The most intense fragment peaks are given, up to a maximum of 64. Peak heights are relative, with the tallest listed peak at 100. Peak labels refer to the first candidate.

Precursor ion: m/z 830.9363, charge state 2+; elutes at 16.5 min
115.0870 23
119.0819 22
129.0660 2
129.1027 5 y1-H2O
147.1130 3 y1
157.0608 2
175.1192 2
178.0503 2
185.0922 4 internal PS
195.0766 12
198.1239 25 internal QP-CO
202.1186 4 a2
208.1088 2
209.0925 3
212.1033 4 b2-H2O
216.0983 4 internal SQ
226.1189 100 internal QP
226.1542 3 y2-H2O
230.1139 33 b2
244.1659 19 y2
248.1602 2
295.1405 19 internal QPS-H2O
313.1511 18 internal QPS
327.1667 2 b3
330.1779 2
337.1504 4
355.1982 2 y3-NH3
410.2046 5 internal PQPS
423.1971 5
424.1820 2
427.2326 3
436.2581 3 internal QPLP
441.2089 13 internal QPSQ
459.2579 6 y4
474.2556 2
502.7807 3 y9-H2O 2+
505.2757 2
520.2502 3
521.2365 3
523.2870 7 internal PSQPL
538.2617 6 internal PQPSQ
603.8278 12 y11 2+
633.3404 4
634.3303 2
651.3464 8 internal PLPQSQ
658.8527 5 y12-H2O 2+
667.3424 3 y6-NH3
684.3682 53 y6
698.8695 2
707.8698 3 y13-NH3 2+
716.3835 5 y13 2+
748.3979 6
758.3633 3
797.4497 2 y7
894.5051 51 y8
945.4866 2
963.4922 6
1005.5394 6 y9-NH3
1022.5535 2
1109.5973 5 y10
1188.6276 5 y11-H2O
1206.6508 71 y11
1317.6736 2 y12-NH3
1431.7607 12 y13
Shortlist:
* TQPQPSQPLPQSQPK | very high, 99%
Mods: none; Elemental formula: C72H117N21O24; Precursor mass error: +0.0 ppm; Share of listed intensity explained: 81%; Source protein: AP2-associated protein kinase 1 (AAK1, A0ABI7ZE85); Position in protein: 420-434; Protein's organism: Felis catus; Observed mass: 1659.858 Da; Residues the ladder does not order: T1-Q2, S6-Q7, P10-Q11, S12-Q13

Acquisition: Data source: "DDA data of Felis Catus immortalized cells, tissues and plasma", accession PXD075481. The sample was prepared from Felis catus. Sample conditions: material: brain tissue; health: healthy. The protease used was trypsin. The instrument was Q Exactive HF, and the fragmentation method was HCD.